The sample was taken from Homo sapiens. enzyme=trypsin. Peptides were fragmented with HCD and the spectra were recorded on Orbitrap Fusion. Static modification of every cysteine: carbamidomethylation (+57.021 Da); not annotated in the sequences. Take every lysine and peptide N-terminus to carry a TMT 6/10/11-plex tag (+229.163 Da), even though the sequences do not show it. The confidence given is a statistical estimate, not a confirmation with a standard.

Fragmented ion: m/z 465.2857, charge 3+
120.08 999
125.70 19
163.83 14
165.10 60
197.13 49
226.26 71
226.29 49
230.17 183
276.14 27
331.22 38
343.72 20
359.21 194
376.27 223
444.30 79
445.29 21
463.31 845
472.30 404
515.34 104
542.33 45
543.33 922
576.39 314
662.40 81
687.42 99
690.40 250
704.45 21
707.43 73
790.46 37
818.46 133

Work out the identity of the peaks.
376.27 (y1 +K) | 463.31 (y2 +S) | 576.39 (y3 +I) | 704.45 (y4 +Q) | 359.21 (b1 +E) | 472.30 (b2 +L) | 543.33 (b3 +A) | 690.40 (b4 +F) | 818.46 (b5 +Q) | 445.29 (y2-18) | 687.42 (y4-17) | 343.72 (y4-18^2) | 331.22 (a1) | 444.30 (a2) | 515.34 (a3) | 662.40 (a4) | 790.46 (a5) | 276.14 (FQ internal) | 120.08 (imm F) | 230.17 (cleaved tag)

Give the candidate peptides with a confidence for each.
1. ELAFQISK, probability 0.99

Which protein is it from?
ATP-dependent RNA helicase DDX39A (DDX39A, O00148), residues 123 to 130 (other genes whose proteins hold it: 1).